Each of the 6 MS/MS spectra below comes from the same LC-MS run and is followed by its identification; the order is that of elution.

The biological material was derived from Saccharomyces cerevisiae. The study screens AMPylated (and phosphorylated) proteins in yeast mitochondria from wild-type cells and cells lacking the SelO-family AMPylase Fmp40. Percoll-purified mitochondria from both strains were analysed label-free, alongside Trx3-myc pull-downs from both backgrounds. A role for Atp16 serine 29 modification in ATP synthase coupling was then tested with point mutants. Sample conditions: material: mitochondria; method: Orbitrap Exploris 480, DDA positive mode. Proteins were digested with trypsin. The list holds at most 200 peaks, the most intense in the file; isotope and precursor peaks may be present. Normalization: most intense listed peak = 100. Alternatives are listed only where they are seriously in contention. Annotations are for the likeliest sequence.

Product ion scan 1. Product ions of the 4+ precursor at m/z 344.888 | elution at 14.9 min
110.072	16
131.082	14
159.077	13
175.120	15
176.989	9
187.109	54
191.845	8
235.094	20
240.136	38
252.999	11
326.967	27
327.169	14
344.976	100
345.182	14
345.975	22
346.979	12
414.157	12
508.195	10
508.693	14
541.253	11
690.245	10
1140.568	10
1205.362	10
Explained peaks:
* 175.120 = y1
* 541.253 = y4
* 690.245 = y5
* 414.157 = y6^2
* 508.195 = y8^2
* 110.072 = immonium H
Ranked matches: {"VC[Methylthio]ISTHC[Methylthio]HNDR": "99%"}
Theoretical neutral mass: 1375.5254 Da | Bonds covered: 5 of 10 | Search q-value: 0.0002 | Order not fixed by the main ion series: V1-I3, S4-T5, H8-D10

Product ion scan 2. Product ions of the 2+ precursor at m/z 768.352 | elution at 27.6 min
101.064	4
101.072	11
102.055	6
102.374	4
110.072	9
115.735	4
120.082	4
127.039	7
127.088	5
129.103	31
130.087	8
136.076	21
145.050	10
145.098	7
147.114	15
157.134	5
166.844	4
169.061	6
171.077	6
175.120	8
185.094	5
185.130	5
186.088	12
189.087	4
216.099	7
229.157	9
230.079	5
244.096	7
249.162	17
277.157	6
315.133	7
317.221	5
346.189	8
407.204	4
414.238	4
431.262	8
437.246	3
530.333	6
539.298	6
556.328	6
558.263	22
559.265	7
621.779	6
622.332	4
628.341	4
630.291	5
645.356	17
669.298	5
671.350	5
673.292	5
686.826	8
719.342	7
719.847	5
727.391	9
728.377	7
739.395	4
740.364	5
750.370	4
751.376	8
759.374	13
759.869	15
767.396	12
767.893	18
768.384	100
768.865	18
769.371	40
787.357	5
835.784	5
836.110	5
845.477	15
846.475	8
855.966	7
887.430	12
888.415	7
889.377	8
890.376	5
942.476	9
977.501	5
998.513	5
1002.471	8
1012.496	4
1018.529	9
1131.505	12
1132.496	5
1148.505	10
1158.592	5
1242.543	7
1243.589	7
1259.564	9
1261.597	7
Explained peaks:
* 147.114 = y1
* 317.221 = y3
* 431.262 = y4
* 530.333 = y5
* 645.356 = y6
* 845.477 = y8
* 186.088 = b2
* 315.133 = b3
* 129.103 = y1-H2O
* 130.087 = y1-NH3
* 414.238 = y4-NH3
* 628.341 = y6-NH3
* 169.061 = b2-NH3
* 102.055 = immonium E
* 846.475 = y8 iso1
Ranked matches: {"ANENDM[Oxidation]SIDVNGIK": "99%"}
Theoretical neutral mass: 1534.6933 Da | Bonds covered: 8 of 13 | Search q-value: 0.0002 | Taxon: Saccharomyces cerevisiae | Order not fixed by the main ion series: A1-N2, N4-M6, S7-I8, G12-I13

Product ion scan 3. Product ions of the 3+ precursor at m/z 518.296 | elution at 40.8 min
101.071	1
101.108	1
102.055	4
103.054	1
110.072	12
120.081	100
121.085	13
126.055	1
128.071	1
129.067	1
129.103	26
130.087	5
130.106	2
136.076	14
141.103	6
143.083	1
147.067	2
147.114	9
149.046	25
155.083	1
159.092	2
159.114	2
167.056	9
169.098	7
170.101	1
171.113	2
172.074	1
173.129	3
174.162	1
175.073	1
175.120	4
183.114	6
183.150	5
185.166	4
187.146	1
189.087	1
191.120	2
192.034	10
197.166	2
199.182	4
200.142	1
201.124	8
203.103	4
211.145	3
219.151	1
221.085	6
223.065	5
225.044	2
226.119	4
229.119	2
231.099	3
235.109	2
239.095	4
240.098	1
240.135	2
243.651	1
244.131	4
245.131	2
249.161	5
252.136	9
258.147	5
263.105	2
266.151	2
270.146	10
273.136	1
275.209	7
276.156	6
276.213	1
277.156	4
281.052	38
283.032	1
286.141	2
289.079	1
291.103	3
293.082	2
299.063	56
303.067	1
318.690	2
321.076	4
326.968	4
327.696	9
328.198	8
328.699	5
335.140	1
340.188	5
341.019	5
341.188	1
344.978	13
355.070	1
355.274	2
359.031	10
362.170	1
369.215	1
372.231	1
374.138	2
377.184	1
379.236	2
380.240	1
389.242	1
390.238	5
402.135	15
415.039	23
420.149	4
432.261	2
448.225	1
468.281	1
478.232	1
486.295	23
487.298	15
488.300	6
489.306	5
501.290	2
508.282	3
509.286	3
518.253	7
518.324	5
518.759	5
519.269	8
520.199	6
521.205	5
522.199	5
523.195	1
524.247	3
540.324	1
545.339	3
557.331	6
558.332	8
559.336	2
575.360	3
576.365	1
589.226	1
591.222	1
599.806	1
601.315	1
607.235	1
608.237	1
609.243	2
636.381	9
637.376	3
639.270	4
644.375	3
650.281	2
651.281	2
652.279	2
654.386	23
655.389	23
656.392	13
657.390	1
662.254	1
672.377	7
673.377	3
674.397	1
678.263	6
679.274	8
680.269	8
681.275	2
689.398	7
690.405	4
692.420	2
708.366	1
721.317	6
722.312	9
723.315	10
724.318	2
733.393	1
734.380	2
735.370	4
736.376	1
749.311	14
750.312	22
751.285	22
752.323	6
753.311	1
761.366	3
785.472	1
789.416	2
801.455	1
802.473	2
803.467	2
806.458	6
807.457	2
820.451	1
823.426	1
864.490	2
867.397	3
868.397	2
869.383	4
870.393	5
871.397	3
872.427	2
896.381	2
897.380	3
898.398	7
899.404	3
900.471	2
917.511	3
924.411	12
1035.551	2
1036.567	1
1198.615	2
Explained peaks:
* 147.114 = y1
* 275.209 = y2
* 390.238 = y3
* 636.381 = y5
* 318.690 = y5^2
* 864.490 = y7
* 1035.551 = y9
* 1198.615 = y10
* 599.806 = y10^2
* 355.274 = b3
* 575.360 = b5
* 689.398 = b6
* 802.473 = b7
* 917.511 = b8
* 129.103 = y1-H2O
* 130.087 = y1-NH3
* 372.231 = y3-H2O
* 733.393 = y6-H2O
* 734.380 = y6-NH3
* 558.332 = b5-NH3
* 672.377 = b6-NH3
* 785.472 = b7-NH3
* 900.471 = b8-NH3
* 101.108 = a1
* 335.140 = YGN internal
* 362.170 = DFV internal
* 448.225 = LYGN internal
* 120.081 = immonium F
* 136.076 = immonium Y
* 121.085 = immonium F iso1
* 130.106 = y1-H2O iso1
* 276.213 = y2 iso1
* 559.336 = b5-NH3 iso1
* 576.365 = b5 iso1
* 673.377 = b6-NH3 iso1
* 690.405 = b6 iso1
Ranked matches: {"KLLYGNIDFVDKK": "99%"}
Theoretical neutral mass: 1551.8661 Da | Bonds covered: 9 of 12 | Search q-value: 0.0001 | Taxon: Saccharomyces cerevisiae | Order not fixed by the main ion series: K1-L3, F9-V10

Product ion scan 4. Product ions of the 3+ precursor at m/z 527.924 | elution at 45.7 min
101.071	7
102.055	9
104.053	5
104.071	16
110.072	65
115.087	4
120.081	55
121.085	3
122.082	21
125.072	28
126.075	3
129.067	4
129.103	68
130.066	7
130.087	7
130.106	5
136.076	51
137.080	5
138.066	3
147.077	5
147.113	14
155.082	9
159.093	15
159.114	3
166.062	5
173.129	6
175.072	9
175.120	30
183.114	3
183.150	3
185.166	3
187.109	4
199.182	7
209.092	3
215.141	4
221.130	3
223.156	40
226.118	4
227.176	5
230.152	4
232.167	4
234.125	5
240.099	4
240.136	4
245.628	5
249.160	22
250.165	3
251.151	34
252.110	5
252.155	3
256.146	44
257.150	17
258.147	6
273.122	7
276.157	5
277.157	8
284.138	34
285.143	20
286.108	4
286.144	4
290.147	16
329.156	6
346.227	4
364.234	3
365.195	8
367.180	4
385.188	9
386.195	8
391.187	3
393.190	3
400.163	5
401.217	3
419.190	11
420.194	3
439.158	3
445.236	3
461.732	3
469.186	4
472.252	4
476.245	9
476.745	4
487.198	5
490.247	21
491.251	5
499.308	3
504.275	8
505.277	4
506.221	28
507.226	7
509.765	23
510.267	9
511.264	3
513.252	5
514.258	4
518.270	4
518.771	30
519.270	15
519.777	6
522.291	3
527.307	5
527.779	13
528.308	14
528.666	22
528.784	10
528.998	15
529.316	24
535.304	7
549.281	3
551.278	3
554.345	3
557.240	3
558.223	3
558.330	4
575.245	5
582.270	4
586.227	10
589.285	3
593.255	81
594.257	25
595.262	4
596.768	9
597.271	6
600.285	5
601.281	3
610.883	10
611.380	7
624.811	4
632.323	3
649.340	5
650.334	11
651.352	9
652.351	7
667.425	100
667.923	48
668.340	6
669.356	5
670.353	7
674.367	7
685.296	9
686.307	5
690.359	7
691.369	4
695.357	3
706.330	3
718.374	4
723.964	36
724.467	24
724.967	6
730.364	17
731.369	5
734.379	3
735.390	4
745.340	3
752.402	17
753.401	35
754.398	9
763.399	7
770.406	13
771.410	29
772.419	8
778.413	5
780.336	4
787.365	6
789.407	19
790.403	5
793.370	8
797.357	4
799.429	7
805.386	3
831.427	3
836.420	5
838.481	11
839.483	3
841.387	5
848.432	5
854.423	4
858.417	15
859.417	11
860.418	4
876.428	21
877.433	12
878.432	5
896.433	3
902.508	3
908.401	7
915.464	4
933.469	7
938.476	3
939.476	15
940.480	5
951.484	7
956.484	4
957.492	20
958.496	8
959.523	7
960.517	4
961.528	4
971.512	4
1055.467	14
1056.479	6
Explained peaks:
* 175.120 = y1
* 290.147 = y2
* 419.190 = y3
* 506.221 = y4
* 593.255 = y5
* 793.370 = y7
* 908.401 = y8
* 1055.467 = y9
* 596.768 = y10^2
* 277.157 = b2
* 674.367 = b5
* 876.428 = b7
* 273.122 = y2-NH3
* 575.245 = y5-H2O
* 858.417 = b7-H2O
* 971.512 = b8-H2O
* 249.160 = a2
* 848.432 = a7
* 364.234 = IIH internal
* 400.163 = HFD internal
* 487.198 = HFDS internal
* 102.055 = immonium E
* 110.072 = immonium H
* 120.081 = immonium F
* 136.076 = immonium Y
* 121.085 = immonium F iso1
* 137.080 = immonium Y iso1
* 250.165 = a2 iso1
* 420.194 = y3 iso1
* 507.226 = y4 iso1
* 594.257 = y5 iso1
* 595.262 = y5 iso2
* 597.271 = y10^2 iso1
* 859.417 = b7-H2O iso1
* 860.418 = b7-H2O iso2
* 877.433 = b7 iso1
* 878.432 = b7 iso2
* 1056.479 = y9 iso1
Ranked matches: {"YIIHFDSISSEDR": "99%"}
Theoretical neutral mass: 1580.7471 Da | Bonds covered: 11 of 12 | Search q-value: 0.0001 | Taxon: Saccharomyces cerevisiae | Order not fixed by the main ion series: Y1-I2

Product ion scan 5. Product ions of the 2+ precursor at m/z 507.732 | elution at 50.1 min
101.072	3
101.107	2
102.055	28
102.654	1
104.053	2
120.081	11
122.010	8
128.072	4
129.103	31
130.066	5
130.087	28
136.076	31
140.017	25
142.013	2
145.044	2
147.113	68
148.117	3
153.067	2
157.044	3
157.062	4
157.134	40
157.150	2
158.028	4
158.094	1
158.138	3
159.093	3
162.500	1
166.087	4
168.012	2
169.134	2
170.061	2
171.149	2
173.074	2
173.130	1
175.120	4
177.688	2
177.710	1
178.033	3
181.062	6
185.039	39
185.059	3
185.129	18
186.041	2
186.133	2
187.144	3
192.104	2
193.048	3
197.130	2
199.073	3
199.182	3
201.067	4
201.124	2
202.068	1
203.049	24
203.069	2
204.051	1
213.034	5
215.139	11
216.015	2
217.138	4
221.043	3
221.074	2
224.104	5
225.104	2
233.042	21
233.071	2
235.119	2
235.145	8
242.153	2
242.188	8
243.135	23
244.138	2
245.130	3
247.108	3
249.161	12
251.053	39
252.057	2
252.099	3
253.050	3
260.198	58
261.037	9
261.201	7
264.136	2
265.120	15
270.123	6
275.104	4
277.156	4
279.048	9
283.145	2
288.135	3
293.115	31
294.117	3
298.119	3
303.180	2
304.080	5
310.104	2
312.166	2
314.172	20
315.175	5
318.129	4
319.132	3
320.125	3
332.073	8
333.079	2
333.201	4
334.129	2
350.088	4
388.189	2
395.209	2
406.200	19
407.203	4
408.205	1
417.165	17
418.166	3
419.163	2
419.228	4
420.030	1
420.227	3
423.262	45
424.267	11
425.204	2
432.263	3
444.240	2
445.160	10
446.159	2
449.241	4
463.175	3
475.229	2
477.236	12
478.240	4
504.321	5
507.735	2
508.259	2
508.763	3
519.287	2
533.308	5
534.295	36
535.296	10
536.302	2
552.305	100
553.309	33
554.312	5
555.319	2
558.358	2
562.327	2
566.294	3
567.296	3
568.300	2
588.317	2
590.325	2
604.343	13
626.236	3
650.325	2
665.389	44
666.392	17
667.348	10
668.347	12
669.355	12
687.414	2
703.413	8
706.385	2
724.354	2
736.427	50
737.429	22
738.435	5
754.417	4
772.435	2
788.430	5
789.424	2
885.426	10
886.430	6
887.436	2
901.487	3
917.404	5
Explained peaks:
* 147.113 = y1
* 260.198 = y2
* 423.262 = y3
* 552.305 = y4
* 665.389 = y5
* 333.201 = y5^2
* 736.427 = y6
* 885.426 = y7
* 279.048 = b2
* 350.088 = b3
* 463.175 = b4
* 129.103 = y1-H2O
* 130.087 = y1-NH3
* 242.188 = y2-H2O
* 534.295 = y4-H2O
* 261.037 = b2-H2O
* 332.073 = b3-H2O
* 445.160 = b4-H2O
* 102.055 = a1
* 251.053 = a2
* 507.735 = p^2
* 157.134 = AI-CO internal
* 185.129 = AI internal
* 193.048 = C[Methylthio]A-CO internal
* 215.139 = IE-CO internal
* 221.043 = C[Methylthio]A internal
* 243.135 = IE internal
* 249.161 = YL-CO internal
* 265.120 = EY-CO internal
* 275.104 = EY-H2O internal
* 277.156 = YL internal
* 293.115 = EY internal
* 314.172 = AIE internal
* 334.129 = C[Methylthio]AI internal
* 388.189 = IEY-H2O internal
* 406.200 = IEY internal
* 477.236 = AIEY internal
* 519.287 = IEYL internal
* 101.107 = immonium K
* 136.076 = immonium Y
* 148.117 = y1 iso1
* 186.133 = AI internal iso1
* 244.138 = IE internal iso1
* 252.057 = a2 iso1
* 261.201 = y2 iso1
* 294.117 = EY internal iso1
* 315.175 = AIE internal iso1
* 333.079 = b3-H2O iso1
* 407.203 = IEY internal iso1
* 408.205 = IEY internal iso2
* 424.267 = y3 iso1
* 446.159 = b4-H2O iso1
* 478.240 = AIEY internal iso1
* 535.296 = y4-H2O iso1
* 536.302 = y4-H2O iso2
* 553.309 = y4 iso1
* 554.312 = y4 iso2
* 555.319 = y4 iso3
* 666.392 = y5 iso1
* 737.429 = y6 iso1
* 738.435 = y6 iso2
* 886.430 = y7 iso1
* 887.436 = y7 iso2
Ranked matches: {"EC[Methylthio]AIEYLK": "90%"}
Theoretical neutral mass: 1013.4562 Da | Bonds covered: 7 of 7 | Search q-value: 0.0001 | Taxon: Saccharomyces cerevisiae | Order not fixed by the main ion series: none

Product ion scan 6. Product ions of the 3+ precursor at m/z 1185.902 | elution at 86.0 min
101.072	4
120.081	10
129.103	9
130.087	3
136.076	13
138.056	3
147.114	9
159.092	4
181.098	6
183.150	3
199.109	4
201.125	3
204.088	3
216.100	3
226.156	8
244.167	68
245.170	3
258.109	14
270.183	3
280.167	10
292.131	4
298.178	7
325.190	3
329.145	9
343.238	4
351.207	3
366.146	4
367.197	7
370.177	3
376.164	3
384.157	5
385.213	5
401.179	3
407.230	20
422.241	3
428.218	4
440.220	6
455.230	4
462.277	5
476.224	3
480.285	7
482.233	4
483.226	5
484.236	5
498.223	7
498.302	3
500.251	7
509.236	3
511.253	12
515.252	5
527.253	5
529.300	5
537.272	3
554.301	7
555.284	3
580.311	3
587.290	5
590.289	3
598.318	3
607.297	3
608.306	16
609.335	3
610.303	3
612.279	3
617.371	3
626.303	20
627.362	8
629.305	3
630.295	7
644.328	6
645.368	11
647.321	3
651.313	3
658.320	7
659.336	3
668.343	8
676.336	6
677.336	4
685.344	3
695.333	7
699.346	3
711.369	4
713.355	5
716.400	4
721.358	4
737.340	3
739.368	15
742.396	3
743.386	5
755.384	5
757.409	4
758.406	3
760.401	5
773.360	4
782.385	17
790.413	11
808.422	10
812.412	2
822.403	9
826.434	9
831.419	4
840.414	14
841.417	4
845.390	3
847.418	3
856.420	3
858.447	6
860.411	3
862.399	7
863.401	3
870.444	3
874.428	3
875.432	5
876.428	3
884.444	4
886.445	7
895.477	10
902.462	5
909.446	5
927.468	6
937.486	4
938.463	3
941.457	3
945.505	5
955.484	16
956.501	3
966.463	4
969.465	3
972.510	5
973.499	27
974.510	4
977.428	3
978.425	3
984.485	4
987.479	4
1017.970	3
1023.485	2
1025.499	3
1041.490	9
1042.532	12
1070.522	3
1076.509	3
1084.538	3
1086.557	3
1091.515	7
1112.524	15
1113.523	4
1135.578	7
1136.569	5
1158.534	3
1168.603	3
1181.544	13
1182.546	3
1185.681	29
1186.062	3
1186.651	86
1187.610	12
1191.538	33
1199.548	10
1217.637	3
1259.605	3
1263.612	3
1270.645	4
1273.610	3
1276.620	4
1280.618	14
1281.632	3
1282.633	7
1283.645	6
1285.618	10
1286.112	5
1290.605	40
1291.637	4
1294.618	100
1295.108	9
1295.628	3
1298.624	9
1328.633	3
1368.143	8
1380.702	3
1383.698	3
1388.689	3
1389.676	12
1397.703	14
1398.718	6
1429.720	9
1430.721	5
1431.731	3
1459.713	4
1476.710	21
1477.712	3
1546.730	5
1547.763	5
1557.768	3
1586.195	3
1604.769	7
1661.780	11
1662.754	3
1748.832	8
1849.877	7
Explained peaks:
* 147.114 = y1
* 244.167 = y2
* 343.238 = y3
* 529.300 = y5
* 644.328 = y6
* 757.409 = y7
* 858.447 = y8
* 972.510 = y9
* 1135.578 = y10
* 1282.633 = y11
* 1429.720 = y12
* 1557.768 = y13
* 216.100 = b3
* 401.179 = b5
* 500.251 = b6
* 647.321 = b7
* 760.401 = b8
* 875.432 = b9
* 129.103 = y1-H2O
* 130.087 = y1-NH3
* 226.156 = y2-H2O
* 626.303 = y6-H2O
* 955.484 = y9-NH3
* 1076.509 = y18-NH3^2
* 1389.676 = y24-H2O^2
* 1661.780 = y29-H2O^2
* 384.157 = b5-NH3
* 482.233 = b6-H2O
* 483.226 = b6-NH3
* 629.305 = b7-H2O
* 630.295 = b7-NH3
* 742.396 = b8-H2O
* 743.386 = b8-NH3
* 1041.490 = b11-H2O
* 1604.769 = b16-NH3
* 280.167 = PSI-H2O internal
* 298.178 = PSI internal
* 101.072 = immonium Q
* 120.081 = immonium F
* 136.076 = immonium Y
* 245.170 = y2 iso1
* 758.406 = y7 iso1
* 876.428 = b9 iso1
* 1283.645 = y11 iso1
* 1430.721 = y12 iso1
* 1431.731 = y12 iso2
Ranked matches: {"SAGNAVFIDPSINTAYDVYQFFYNTLDADVPK": "90%"}
Theoretical neutral mass: 3554.6882 Da | Bonds covered: 18 of 31 | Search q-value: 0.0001 | Taxon: Saccharomyces cerevisiae | Order not fixed by the main ion series: S1-G3, N4-A5, P10-Y19, A28-D29